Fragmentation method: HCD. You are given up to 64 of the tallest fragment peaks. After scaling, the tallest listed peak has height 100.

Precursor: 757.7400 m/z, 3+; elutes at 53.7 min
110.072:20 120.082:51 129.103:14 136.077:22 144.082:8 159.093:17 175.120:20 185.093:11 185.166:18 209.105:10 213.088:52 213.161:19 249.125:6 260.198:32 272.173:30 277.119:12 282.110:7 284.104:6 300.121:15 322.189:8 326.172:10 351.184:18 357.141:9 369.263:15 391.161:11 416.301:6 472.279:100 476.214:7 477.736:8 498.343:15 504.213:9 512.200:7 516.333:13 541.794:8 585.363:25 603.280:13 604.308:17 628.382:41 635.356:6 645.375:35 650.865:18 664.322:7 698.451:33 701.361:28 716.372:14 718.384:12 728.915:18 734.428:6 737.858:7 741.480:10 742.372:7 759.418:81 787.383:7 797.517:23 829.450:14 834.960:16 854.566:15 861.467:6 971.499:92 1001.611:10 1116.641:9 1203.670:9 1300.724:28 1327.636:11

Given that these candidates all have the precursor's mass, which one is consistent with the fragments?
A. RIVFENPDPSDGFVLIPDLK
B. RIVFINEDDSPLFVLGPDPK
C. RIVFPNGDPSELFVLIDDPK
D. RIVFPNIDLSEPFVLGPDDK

A, that is, RIVFENPDPSDGFVLIPDLK.

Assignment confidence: firm
Fragment ions:
- y4, 472.279
- b8, 971.499
- b6, 759.418
- internal PD, 213.088
- immonium F, 120.082
- b5, 645.375
- y6, 698.451
- y2, 260.198
- y12, 1300.724
- y5, 585.363
- y7, 797.517
- internal IV, 213.161
- internal IV-CO, 185.166
- y12++, 650.865
- b3, 369.263
- internal DPS, 300.121
- y1-H2O, 129.103
- internal PSDGFV, 603.280
- b4, 516.333
- internal FE, 277.119
- internal PS, 185.093
- b12, 1327.636
- internal FEN, 391.161
- internal IPD, 326.172
- y9, 1001.611
- internal PSDG, 357.141
- y10, 1116.641
- internal PSDGF, 504.213
- y11, 1203.670
- b8-NH3++, 477.736
- b12++, 664.322
- internal DPS-H2O, 282.110
- b13++, 737.858
- internal PDPSD, 512.200
- internal FE-CO, 249.125